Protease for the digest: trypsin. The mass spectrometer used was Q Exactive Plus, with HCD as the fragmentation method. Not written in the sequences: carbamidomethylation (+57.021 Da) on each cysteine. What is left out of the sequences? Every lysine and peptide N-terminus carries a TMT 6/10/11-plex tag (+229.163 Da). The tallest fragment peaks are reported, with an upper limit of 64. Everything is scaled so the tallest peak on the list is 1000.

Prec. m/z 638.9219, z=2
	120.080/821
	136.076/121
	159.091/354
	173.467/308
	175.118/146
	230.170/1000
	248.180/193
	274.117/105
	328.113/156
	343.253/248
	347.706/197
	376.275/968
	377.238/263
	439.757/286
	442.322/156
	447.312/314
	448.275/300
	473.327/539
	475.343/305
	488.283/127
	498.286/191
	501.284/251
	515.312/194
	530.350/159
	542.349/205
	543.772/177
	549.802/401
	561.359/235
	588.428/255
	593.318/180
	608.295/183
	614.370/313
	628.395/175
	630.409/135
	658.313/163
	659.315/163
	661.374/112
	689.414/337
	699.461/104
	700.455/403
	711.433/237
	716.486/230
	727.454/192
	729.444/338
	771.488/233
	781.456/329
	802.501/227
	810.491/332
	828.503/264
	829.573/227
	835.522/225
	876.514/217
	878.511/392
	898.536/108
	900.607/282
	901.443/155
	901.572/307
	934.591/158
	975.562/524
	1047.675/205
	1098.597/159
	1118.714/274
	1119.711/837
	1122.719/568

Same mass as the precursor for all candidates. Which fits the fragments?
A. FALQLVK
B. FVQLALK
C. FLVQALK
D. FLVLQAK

A; FALQLVK. Ion types: b and y; matched: 12 for A, 4 for B, 4 for C and 5 for D.

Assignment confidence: 99%
Peak assignments:
| m/z | ion |
|---|---|
| 120.080 | imm F |
| 230.170 | cleaved tag |
| 376.275 | y(1) |
| 377.238 | b(1) |
| 448.275 | b(2) |
| 475.343 | y(2) |
| 561.359 | b(3) |
| 588.428 | y(3) |
| 630.409 | parent-NH3(2+) |
| 689.414 | b(4) |
| 699.461 | y(4)-NH3 |
| 716.486 | y(4) |
| 802.501 | b(5) |
| 829.573 | y(5) |
| 900.607 | y(6) |
| 901.572 | b(6) |